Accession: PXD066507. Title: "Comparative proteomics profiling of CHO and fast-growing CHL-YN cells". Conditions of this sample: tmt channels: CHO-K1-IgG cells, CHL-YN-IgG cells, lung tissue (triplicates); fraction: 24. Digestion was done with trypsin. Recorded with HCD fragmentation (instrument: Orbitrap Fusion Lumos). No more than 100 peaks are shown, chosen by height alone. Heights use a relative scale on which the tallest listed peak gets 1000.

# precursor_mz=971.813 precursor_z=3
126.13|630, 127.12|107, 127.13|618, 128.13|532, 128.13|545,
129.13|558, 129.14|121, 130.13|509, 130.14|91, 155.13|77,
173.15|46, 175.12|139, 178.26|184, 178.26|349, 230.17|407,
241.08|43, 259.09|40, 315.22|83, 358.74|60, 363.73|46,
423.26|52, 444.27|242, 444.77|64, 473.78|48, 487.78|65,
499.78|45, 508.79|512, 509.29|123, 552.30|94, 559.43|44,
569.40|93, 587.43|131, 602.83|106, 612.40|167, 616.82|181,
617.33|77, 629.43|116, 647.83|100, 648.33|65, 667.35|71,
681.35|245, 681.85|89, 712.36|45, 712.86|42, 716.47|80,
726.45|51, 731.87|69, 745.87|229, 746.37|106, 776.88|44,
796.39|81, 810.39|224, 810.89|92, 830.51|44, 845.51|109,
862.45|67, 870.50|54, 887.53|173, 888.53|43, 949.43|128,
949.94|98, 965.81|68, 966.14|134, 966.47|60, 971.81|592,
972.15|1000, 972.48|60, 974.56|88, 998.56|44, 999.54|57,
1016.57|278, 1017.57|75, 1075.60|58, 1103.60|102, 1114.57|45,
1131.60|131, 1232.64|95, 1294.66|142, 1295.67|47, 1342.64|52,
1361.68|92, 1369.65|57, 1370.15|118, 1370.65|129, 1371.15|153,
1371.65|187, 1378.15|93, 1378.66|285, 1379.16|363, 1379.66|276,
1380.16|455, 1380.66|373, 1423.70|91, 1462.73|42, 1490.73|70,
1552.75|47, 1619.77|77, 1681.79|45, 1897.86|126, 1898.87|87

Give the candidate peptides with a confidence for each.
[TMT6plex]-K[TMT6plex]EEEEEEEEYDEGSNPK[TMT6plex]R
Estimated confidence: near certain
Lower-ranked matches: -

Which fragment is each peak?
126.13: tag reporter, 127.12: tag reporter, 127.13: tag reporter, 128.13: tag reporter, 128.13: tag reporter, 129.13: tag reporter, 129.14: tag reporter, 130.13: tag reporter, 130.14: tag reporter, 175.12: y1, 230.17: intact tag, 241.08: internal EE-H2O, 259.09: internal EE, 315.22: y3(2+), 358.74: b2(2+), 363.73: y4-NH3(2+), 423.26: b3(2+), 444.27: y6(2+), 444.77: y6(2+) M+1, 487.78: b4(2+), 499.78: y7-H2O(2+), 508.79: y7(2+), 509.29: y7(2+) M+1, 552.30: b5(2+), 559.43: a1, 587.43: b1, 612.40: y3-NH3, 616.82: b6(2+), 617.33: b6(2+) M+1, 629.43: y3, 647.83: y9(2+), 648.33: y9(2+) M+1, 681.35: b7(2+), 681.85: b7(2+) M+1, 712.36: y10(2+), 712.86: y10(2+) M+1, 716.47: b2, 726.45: y4-NH3, 745.87: b8(2+), 746.37: b8(2+) M+1, 776.88: y11(2+), 810.39: b9(2+), 810.89: b9(2+) M+1, 830.51: y5, 845.51: b3, 870.50: y6-NH3, 887.53: y6, 888.53: y6 M+1, 949.43: b11(2+), 949.94: b11(2+) M+1, 965.81: precursor-H2O(3+), 966.14: precursor-NH3(3+), 966.47: precursor-NH3(3+) M+1, 971.81: precursor(3+), 972.15: precursor(3+) M+1, 972.48: precursor(3+) M+2, 974.56: b4, 998.56: y7-H2O, 999.54: y7-NH3, 1016.57: y7, 1017.57: y7 M+1, 1075.60: a5, 1103.60: b5, 1114.57: y8-NH3, 1131.60: y8, 1232.64: b6, 1294.66: y9, 1295.67: y9 M+1, 1361.68: b7, 1370.15: b17(2+), 1370.65: b17(2+) M+1, 1371.15: b17(2+) M+2, 1371.65: b17(2+) M+3, 1423.70: y10, 1462.73: a8, 1490.73: b8, 1552.75: y11, 1619.77: b9, 1681.79: y12, 1897.86: b11, 1898.87: b11 M+1

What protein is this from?
Malectin (Mlec, A0A3L7HMJ9), residues 227 to 244; the same sequence is also encoded elsewhere (other genes: 2).

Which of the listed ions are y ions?
y1, y3, y5, y6, y7, y8, y9, y10, y11 and y12.